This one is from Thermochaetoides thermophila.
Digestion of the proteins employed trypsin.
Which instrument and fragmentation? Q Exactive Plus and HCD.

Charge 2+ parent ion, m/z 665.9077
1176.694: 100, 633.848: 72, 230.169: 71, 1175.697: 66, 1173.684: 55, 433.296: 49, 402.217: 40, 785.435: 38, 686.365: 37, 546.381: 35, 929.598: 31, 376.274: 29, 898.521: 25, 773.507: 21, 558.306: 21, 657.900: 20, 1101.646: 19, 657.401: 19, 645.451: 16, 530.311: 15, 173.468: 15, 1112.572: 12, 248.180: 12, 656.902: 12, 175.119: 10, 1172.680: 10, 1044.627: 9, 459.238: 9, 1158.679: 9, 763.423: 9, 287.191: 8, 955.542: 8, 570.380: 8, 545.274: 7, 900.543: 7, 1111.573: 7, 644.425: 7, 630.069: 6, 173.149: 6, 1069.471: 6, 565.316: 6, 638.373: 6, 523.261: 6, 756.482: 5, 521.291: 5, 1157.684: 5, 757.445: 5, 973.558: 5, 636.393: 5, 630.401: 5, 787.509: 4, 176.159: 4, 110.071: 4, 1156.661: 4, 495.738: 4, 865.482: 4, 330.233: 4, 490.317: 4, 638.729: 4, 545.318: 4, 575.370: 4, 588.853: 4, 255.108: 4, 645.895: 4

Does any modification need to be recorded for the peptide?
Yes, a TMT 6/10/11-plex tag on the N-terminus, deamidation on N2 and a TMT 6/10/11-plex tag on K9.

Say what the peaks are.
tag ion = 230.169; b1 = 287.191; y1 = 376.274; b2 = 402.217; y2 = 433.296; b3 = 459.238; a4 = 530.311; y3 = 546.381; b4 = 558.306; y4 = 645.451; prec-H2O(2+) = 656.902; prec-NH3(2+) = 657.401; prec-NH3(2+) 13C = 657.900; b5 = 686.365; y5-NH3 = 756.482; a6 = 757.445; y5 = 773.507; b6 = 785.435; b7 = 898.521; y7 = 929.598; b8 = 955.542; y8 = 1044.627

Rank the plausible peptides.
(tmt)-GN(deam)GVQVIGK(tmt)
Match confidence: almost certain
Other contenders: none

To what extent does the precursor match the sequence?
Calculated m/z 665.9084 implies an error of -1.0 ppm.

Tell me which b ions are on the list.
b1, b2, b3, b4, b5, b6, b7 and b8.

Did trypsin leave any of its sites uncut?
None present.